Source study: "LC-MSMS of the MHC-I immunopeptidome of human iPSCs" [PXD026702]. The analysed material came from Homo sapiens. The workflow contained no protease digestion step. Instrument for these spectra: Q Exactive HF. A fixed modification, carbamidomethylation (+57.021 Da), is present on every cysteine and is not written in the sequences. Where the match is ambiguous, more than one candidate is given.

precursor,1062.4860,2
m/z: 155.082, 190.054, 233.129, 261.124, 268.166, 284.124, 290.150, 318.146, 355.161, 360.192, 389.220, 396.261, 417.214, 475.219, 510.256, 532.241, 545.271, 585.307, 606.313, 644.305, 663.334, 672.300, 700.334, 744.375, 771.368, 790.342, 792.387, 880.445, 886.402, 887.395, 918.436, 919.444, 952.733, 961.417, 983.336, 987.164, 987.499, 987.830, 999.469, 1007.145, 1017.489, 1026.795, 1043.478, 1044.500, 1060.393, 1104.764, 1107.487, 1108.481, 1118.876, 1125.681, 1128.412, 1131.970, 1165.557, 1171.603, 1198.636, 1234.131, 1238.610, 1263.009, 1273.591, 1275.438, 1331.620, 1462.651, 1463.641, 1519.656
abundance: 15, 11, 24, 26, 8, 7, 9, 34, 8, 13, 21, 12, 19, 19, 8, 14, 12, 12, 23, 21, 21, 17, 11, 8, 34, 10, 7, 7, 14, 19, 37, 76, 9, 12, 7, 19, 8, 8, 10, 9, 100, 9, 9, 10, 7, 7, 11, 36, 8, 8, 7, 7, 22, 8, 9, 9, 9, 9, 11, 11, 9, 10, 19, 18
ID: [Acetyl]-M[Oxidation]KPAVDEMFPEGAGPYVDL [90%]
Modified residues: acetylation on the N-terminus and oxidation on M1
Chemical formula: C95H142N20O31S2
Monoisotopic mass: 2122.9591 Da
Error: -0.8 ppm
Intensity explained: 31%
Cleavages seen: 7 of 18
Protein match: COP9 signalosome complex subunit 9 (COPS9, Q8WXC6)
Residues: 1-19
Taxon: Homo sapiens
Residues the ladder does not order: P3-V5, E7-F9, P10-A13, P15-L19
Fragment ions: 1017.489 -> y(10) | 318.146 -> b(2) | 606.313 -> y(5) | 663.334 -> y(6) | 417.214 -> internal GPYV | 475.219 -> internal PYVD | 360.192 -> internal PYV | 396.261 -> internal KPAV | 585.307 -> b(5) | 700.334 -> b(6) | 190.054 -> b(1) | 1107.487 -> b(9) | 290.150 -> a(2) | 268.166 -> internal PAV | 355.161 -> internal PEGA | 284.124 -> internal PEG